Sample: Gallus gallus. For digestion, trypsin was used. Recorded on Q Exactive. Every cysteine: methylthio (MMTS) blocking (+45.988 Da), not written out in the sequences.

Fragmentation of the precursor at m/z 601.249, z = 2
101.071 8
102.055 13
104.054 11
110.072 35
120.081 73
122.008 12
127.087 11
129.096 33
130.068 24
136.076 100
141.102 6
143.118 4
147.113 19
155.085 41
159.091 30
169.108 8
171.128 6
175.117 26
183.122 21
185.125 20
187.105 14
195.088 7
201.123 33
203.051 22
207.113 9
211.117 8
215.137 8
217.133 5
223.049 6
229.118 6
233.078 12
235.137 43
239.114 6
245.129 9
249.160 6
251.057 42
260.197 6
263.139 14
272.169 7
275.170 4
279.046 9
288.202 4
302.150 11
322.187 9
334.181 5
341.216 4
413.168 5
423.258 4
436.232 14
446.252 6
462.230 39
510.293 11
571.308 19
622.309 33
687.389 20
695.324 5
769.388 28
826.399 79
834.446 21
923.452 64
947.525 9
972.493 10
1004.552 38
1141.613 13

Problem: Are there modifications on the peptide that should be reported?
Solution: No, none to report.

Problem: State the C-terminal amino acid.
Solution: That is arginine (R).

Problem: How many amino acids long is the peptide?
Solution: Residue count: 9.

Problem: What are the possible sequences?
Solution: CEPGFWNFR [99%]

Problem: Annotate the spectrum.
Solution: 102.055 imm. E, 120.081 imm. F, 122.008 a1, 159.091 imm. W, 175.117 y1, 279.046 b2, 302.150 internal-PGF, 322.187 y2, 436.232 y3, 462.230 y7(2+), 622.309 y4, 826.399 y6, 923.452 y7

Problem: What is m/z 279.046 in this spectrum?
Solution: The peak at m/z 279.046 is b2: the first 2 residues (CE), charge 1+.

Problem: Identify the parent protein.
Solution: Agrin (AGRN, P31696), residues 826 to 834.

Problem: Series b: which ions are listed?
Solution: b2.

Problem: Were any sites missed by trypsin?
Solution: No site was missed.